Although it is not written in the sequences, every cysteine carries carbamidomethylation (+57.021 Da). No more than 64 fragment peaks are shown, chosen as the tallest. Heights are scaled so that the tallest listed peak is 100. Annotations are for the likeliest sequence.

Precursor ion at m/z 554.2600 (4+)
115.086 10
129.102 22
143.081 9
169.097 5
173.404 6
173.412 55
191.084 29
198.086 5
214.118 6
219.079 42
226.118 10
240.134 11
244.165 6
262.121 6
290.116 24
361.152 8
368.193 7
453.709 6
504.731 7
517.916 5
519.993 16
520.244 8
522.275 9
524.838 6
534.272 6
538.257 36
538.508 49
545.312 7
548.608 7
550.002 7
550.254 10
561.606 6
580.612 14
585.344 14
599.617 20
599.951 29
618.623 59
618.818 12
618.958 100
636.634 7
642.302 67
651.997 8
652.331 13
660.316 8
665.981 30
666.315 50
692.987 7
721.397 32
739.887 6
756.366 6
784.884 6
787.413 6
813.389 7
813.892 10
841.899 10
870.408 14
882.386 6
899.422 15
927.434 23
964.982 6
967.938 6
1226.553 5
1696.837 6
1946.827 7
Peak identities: {"y2": 244.165, "y6": 585.344, "y15^2": 756.366, "y16^2": 784.884, "y17^2": 813.389, "y18^2": 841.899, "y18^3": 561.606, "y19^2": 870.408, "y19^3": 580.612, "y20^3": 599.617, "y21^2": 927.434, "y21^3": 618.623, "y22^3": 642.302, "y23^3": 665.981, "b2": 219.079, "b3": 290.116, "b4": 361.152, "y1-H2O": 129.102, "b3-CH4SO": 226.118, "a2": 191.084, "a3": 262.121, "parent-CH4SO^4": 538.257, "parent-NH3^4": 550.002, "internal AAA": 214.118, "parent-CH4SO^4 M+1": 538.508, "parent-NH3^4 M+1": 550.254, "y20^3 M+1": 599.951, "y21^3 M+1": 618.958, "y23^3 M+1": 666.315, "y17^2 M+1": 813.892}
Top hit: M[Oxidation]AAAGGGGGGGRYYGGGSEGGRAPK (very likely, 90%)
Calculated mass: 2213.0032 Da; Precursor error: +3.5 ppm; Source protein: Heterogeneous nuclear ribonucleoprotein L (HNRNPL, P14866); Position in protein: 35-59; Protein's organism: Homo sapiens; Neutral mass: 2213.011 Da; Order taken from the database: M1-A2, G11-E19, G20-A23, P24-K25

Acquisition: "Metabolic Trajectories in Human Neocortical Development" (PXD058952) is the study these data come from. The specimen is from Homo sapiens. Enzyme: trypsin. Instrument = Orbitrap Fusion; fragmentation = HCD.